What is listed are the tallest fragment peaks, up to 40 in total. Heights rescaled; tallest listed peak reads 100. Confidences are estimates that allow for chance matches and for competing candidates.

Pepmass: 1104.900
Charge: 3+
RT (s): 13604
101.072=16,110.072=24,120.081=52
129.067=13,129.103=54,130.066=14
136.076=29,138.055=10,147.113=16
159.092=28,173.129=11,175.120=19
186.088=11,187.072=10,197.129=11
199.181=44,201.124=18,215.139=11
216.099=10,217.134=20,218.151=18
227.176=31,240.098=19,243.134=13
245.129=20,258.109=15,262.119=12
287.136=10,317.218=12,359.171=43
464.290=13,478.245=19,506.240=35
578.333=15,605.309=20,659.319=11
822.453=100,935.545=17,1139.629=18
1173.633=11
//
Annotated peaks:
147.113	y1 +K
218.151	y2 +A
317.218	y3 +V
464.290	y4 +F
578.333	y5 +N
822.453	y7 +PF
935.545	y8 +I
1139.629	y10 +GF
227.176	b2 +IL
129.103	y1-H2O
201.124	y2-NH3
199.181	a2
186.088	GQ internal
187.072	GE internal
197.129	LT-H2O internal
215.139	LT internal
216.099	QS internal
217.134	PF-CO internal
240.098	EQ-H2O internal
243.134	LE internal
245.129	PF internal
258.109	EQ internal
262.119	FN internal
287.136	AQS internal
359.171	PFN internal
506.240	PFNF internal
605.309	PFNFV internal
101.072	imm Q
120.081	imm F
159.092	imm W
Sequence: ILEQSGEWWKAQSLTTGQEGFIPFNFVAK selected as M+1 (confidence 90%)
Modified residues: none
Elemental formula: C155H227N37O44
Matched intensity: 82%
Backbone bonds with an ion: 9 of 28
Source protein: Tyrosine-protein kinase Lck (LCK, P06239)
Residues: 90-118
Measured neutral mass: 3311.678 Da (M+1 peak)
Order not fixed by the main ion series: E3-E19, G20-F21, P23-F24

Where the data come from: The sample derives from Homo sapiens. Experimental condition: material: peripheral blood mononuclear cells; treatment: inflammatory stimulation; extract: cytoplasmic protein fraction; method: Q Exactive, shotgun LC-MS/MS. The proteins underwent trypsin digestion. For these spectra the fragmentation method was HCD.